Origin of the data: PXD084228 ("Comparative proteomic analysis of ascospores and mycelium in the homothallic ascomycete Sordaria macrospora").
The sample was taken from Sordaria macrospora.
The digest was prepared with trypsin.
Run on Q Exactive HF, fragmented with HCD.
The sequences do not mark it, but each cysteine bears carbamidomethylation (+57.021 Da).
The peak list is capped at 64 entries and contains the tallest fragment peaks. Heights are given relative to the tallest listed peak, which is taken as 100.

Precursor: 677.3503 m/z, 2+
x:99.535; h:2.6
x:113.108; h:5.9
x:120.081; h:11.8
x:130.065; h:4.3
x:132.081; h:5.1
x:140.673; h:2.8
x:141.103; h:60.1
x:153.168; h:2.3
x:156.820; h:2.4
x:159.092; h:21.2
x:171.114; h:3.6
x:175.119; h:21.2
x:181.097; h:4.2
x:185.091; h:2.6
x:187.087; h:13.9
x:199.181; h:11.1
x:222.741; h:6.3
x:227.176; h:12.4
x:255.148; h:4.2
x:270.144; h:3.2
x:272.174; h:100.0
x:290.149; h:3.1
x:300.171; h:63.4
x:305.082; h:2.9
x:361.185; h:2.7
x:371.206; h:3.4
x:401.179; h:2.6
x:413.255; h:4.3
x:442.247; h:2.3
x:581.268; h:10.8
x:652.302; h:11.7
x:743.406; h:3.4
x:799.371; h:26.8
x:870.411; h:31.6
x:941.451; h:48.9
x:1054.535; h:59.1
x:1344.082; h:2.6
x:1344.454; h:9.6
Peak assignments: [(175.119, "y1"), (581.268, "y4"), (652.302, "y5"), (799.371, "y6"), (870.411, "y7"), (941.451, "y8"), (1054.535, "y9"), (300.171, "b2"), (413.255, "b3"), (401.179, "y3-NH3"), (272.174, "a2"), (290.149, "int(AAF)"), (361.185, "int(AAFA)"), (371.206, "int(WLA)"), (442.247, "int(WLAA)"), (120.081, "immonium F"), (159.092, "immonium W")]
Putative peptide: IWLAAFAYNER, 99%
Molecular formula: C65H92N16O16
Error: -1.2 ppm
Matched intensity: 72%
Backbone bonds with an ion: 7 of 10
Source protein: N-acetyltransferase domain-containing protein (SMACR_02751, A0A8S8ZFQ5)
Organism: Sordaria macrospora
Precursor neutral mass: 1352.686 Da
Residues whose order the peaks leave open: I1-W2, Y8-E10